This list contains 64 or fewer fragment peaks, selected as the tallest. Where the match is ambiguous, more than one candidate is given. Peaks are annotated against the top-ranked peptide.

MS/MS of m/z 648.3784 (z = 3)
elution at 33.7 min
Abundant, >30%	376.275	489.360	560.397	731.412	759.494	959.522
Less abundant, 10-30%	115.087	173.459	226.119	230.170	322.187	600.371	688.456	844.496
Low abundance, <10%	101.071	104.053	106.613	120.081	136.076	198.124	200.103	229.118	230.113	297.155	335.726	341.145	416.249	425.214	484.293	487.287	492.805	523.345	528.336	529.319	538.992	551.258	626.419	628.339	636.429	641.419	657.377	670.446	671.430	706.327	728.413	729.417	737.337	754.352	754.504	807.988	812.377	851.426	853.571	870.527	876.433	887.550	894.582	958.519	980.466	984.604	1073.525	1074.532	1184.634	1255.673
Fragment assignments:
m/z 376.275: y1
m/z 489.360: y2
m/z 560.397: y3
m/z 688.456: y4
m/z 759.494: y5
m/z 887.550: y6
m/z 984.604: y7
m/z 492.805: y7++
m/z 416.249: b1
m/z 487.287: b2
m/z 600.371: b3
m/z 731.412: b4
m/z 844.496: b5
m/z 959.522: b6
m/z 1184.634: b8
m/z 1255.673: b9
m/z 670.446: y4-H2O
m/z 671.430: y4-NH3
m/z 870.527: y6-NH3
m/z 484.293: y7-NH3++
m/z 198.124: PQ-CO internal
m/z 200.103: QA internal
m/z 226.119: PQ internal
m/z 229.118: ID internal
m/z 297.155: PQA internal
m/z 341.145: DPQ internal
m/z 425.214: PQAQ internal
m/z 101.071: immonium Q
m/z 104.053: immonium M
m/z 230.170: whole tag
Plausible peptides: {"[+229.1629]-WALMIDPQAQALK[+229.1629]": 0.99}
Modified residues: a TMT 6/10/11-plex tag on the N-terminus and a TMT 6/10/11-plex tag on K13
Elemental formula: C84[13C]8H149N19[15N]2O22S
Precursor error: +0.9 ppm
Matched intensity: 77%
Cleavages seen: 12 of 12
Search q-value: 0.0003
Protein match: Dynein axonemal heavy chain 2 (DNAH2, Q9P225)
Protein positions: 3391-3403
Stretches of unproven order: none

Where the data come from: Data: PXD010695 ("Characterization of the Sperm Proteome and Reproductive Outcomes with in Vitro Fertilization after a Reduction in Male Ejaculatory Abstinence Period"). Sample origin: Homo sapiens. Experimental condition: material: sperm from semen; clinical group: normal. Cleavage enzyme: trypsin. The fragmentation method was HCD, and the measurements were made on Orbitrap Fusion.